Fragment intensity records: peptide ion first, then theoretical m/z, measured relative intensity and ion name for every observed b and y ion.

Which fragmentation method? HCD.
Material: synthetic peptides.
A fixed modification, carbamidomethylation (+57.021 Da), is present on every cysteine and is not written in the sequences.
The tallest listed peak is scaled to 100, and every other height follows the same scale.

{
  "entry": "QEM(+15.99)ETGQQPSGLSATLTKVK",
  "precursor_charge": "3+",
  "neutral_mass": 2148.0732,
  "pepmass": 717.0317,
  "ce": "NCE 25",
  "mz_array": [147.113,258.108,374.276,405.144,424.266,475.324,509.319,552.835,588.408,601.361,635.234,665.390,689.456,692.256,729.420,757.930,760.493,808.454,820.314,847.525,872.976,946.493,948.373,960.609,1017.630,1104.662,1132.458,1201.715],
  "intensity_array": [9,12,4,4,8,4,7,3,4,100,5,24,10,6,10,79,6,45,8,18,34,32,14,4,12,9,3,50],
  "ion": ["y(1)","b(2)","y(3)","b(3)","y(8)++","y(4)","y(10)++","y(11)++","y(5)","y(12)++","b(5)","y(13)++","y(6)","b(6)","y(14)++","y(15)++","y(7)","y(16)++","b(7)","y(8)","y(17)++","y(18)++","b(8)","y(9)","y(10)","y(11)","b(10)","y(12)"]
}

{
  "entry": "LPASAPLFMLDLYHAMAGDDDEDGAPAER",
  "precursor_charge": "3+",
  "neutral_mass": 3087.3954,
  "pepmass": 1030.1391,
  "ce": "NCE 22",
  "mz_array": [175.119,211.144,282.181,304.162,369.213,440.250,472.251,600.310,650.387,715.337,785.410,797.456,820.929,828.831,844.380,886.449,910.363,921.968,959.406,966.905,1007.992,1041.580,1065.505,1074.433,1156.607,1220.015,1245.054,1246.482,1309.083,1317.519,1325.083,1404.118,1448.559,1519.597],
  "intensity_array": [12,33,23,4,21,100,29,27,6,6,12,4,19,10,7,11,4,12,6,10,4,5,4,8,7,5,4,20,4,11,50,4,8,7],
  "ion": ["y(1)","b(2)","b(3)","y(2)","b(4)","b(5)","y(4)","y(6)","b(7)","y(7)","b(14)++","b(8)","b(15)++","y(16)++","y(8)","b(16)++","y(17)++","b(17)++","y(9)","y(18)++","b(19)++","b(10)","b(20)++","y(10)","b(11)","y(22)++","b(23)++","y(12)","b(25)++","y(13)","y(24)++","y(26)++","y(14)","y(15)"]
}

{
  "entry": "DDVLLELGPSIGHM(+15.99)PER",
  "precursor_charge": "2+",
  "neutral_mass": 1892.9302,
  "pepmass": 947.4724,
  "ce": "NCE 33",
  "mz_array": [175.119,231.061,330.130,401.214,443.214,520.253,548.250,548.764,556.298,605.306,669.827,685.340,726.369,742.330,782.911,798.424,832.445,855.446,942.446,1039.499,1096.520,1209.604,1338.647,1346.695,1451.731],
  "intensity_array": [7,11,100,22,68,6,9,9,25,9,4,32,7,20,5,4,1,6,2,36,63,24,19,2,9],
  "ion": ["y(1)","b(2)","b(3)","y(3)","b(4)","y(9)++","y(4)","y(10)++","b(5)","y(11)++","y(12)++","b(6)","y(13)++","y(6)","y(14)++","b(7)","y(15)++","b(8)","y(8)","y(9)","y(10)","y(11)","y(12)","b(13)","y(13)"]
}

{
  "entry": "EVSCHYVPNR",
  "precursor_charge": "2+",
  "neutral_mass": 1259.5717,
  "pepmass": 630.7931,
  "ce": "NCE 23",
  "mz_array": [175.119,229.118,386.215,393.206,473.222,485.283,516.738,566.272,613.240,648.346,776.303,785.405,875.372,945.436,1032.468,1086.467],
  "intensity_array": [6,6,100,10,14,27,64,21,17,32,22,20,64,3,19,3],
  "ion": ["y(1)","b(2)","y(3)","y(6)++","y(7)++","y(4)","y(8)++","y(9)++","b(5)","y(5)","b(6)","y(6)","b(7)","y(7)","y(8)","b(9)"]
}

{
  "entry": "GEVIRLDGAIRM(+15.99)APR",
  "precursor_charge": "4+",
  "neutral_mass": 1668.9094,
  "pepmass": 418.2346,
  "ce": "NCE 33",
  "mz_array": [175.119,187.071,245.626,272.172,286.140,323.676,343.209,380.218,394.231,399.224,415.737,424.572,444.248,462.266,495.289,501.761,538.303,555.325,558.303],
  "intensity_array": [32,53,1,7,5,1,12,3,3,3,2,22,31,69,100,9,4,4,10],
  "ion": ["y(1)","b(2)","y(4)++","y(2)","b(3)","y(5)++","y(3)","y(6)++","b(11)+++","b(4)","y(7)++","y(11)+++","y(8)++","y(12)+++","y(13)+++","y(9)++","y(14)+++","b(5)","y(10)++"]
}

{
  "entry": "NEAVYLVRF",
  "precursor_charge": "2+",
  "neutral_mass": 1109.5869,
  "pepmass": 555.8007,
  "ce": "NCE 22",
  "mz_array": [166.086,244.093,315.130,322.187,349.205,398.739,414.198,421.256,434.258,473.261,498.779,534.340,577.262,690.346,697.403,789.414,796.472,867.509,945.515,996.551],
  "intensity_array": [3,73,68,13,1,1,38,14,1,17,2,21,6,4,100,2,47,68,2,1],
  "ion": ["y(1)","b(2)","b(3)","y(2)","y(5)++","y(6)++","b(4)","y(3)","y(7)++","b(8)++","y(8)++","y(4)","b(5)","b(6)","y(5)","b(7)","y(6)","y(7)","b(8)","y(8)"]
}

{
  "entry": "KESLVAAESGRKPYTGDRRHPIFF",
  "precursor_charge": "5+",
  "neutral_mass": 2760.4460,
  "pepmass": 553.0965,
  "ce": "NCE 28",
  "mz_array": [166.086,173.092,258.145,313.155,458.261,486.780,557.329,616.332,628.366,645.343,688.357,712.036,735.715,768.738],
  "intensity_array": [77,3,7,4,35,9,27,7,16,48,67,72,100,10],
  "ion": ["y(1)","b(3)++","b(2)","y(2)","b(4)","y(7)++","b(5)","y(15)+++","b(6)","y(16)+++","y(17)+++","y(18)+++","y(19)+++","y(20)+++"]
}